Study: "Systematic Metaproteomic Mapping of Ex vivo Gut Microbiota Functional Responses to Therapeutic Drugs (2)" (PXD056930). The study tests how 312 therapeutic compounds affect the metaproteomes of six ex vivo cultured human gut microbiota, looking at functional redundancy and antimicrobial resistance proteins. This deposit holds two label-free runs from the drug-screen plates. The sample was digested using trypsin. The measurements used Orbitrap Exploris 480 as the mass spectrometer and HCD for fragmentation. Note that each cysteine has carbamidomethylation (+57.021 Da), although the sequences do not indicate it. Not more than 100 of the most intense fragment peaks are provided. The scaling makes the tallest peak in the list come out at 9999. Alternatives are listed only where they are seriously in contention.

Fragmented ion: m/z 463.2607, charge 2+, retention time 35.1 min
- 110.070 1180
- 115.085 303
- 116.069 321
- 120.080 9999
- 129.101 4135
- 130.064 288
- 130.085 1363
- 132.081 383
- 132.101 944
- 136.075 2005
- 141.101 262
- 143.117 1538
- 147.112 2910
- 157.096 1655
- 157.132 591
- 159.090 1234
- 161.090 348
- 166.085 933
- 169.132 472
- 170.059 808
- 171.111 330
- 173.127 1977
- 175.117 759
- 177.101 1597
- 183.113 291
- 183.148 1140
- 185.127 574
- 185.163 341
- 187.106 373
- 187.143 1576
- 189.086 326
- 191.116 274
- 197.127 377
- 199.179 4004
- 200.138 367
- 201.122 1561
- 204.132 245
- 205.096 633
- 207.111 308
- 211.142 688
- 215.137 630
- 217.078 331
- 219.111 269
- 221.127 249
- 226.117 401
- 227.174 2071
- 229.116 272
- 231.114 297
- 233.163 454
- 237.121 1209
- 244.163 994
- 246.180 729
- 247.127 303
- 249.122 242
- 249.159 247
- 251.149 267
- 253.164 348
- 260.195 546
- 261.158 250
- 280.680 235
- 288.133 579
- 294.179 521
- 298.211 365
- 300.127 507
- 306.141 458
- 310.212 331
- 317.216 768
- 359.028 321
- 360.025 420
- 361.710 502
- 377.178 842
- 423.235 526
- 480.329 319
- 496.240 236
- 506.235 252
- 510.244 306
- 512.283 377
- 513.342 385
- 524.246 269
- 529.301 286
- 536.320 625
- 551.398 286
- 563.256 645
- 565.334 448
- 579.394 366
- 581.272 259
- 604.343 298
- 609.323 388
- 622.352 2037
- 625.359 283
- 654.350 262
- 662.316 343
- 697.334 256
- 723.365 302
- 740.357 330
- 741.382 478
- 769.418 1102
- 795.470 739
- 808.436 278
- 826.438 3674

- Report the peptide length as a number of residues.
  9 residues in total.

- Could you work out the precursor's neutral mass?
  With 1.00728 as the proton mass, (m/z − 1.00728) × 2 = 924.507 Da.

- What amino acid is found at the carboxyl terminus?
  K, lysine.

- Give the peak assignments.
  120.08 (F immonium); 129.10 (a2); 130.09 (y1-NH3); 147.11 (y1); 157.10 (b2); 246.18 (y2); 288.13 (internal FGT-H2O); 306.14 (internal FGT); 317.22 (y3); 377.18 (internal GTFA); 565.33 (y5); 604.34 (y6-H2O); 622.35 (y6); 769.42 (y7); 808.44 (y8-H2O); 826.44 (y8)

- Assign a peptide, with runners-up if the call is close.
  VGFGTFAVK
P(correct): 0.99

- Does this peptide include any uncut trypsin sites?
  No site was missed.